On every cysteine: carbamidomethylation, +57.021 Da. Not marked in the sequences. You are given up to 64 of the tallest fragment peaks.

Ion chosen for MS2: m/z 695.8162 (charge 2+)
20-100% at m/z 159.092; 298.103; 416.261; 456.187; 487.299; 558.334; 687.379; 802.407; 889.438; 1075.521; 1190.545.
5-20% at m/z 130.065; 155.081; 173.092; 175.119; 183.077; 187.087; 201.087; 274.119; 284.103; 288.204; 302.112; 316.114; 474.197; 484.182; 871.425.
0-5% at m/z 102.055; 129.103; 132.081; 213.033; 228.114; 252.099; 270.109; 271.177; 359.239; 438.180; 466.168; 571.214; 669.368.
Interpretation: EADWSDEAAGALR
Reliability: 99%
Also possible: n/a
Modifications: none
Elemental formula: C58H87N17O23
Precursor error: +1.3 ppm
Explained intensity: 86%
Precursor neutral mass: 1389.618 Da
Residues whose order the peaks leave open: E1-A2
Annotation: 175.119 = y1 | 288.204 = y2 | 359.239 = y3 | 416.261 = y4 | 487.299 = y5 | 558.334 = y6 | 687.379 = y7 | 802.407 = y8 | 889.438 = y9 | 1075.521 = y10 | 1190.545 = y11 | 201.087 = b2 | 316.114 = b3 | 271.177 = y2-NH3 | 669.368 = y7-H2O | 871.425 = y9-H2O | 183.077 = b2-H2O | 298.103 = b3-H2O | 484.182 = b4-H2O | 571.214 = b5-H2O | 102.055 = a1 | 173.092 = a2 | 274.119 = internal-WS | 302.112 = internal-DW | 159.092 = imm W

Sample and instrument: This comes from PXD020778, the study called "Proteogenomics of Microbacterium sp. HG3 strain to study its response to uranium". Sample source (organism): Microbacterium sp. Sample conditions: strain: HG3. The peptides come from proteins digested with trypsin. MS used: Q Exactive HF.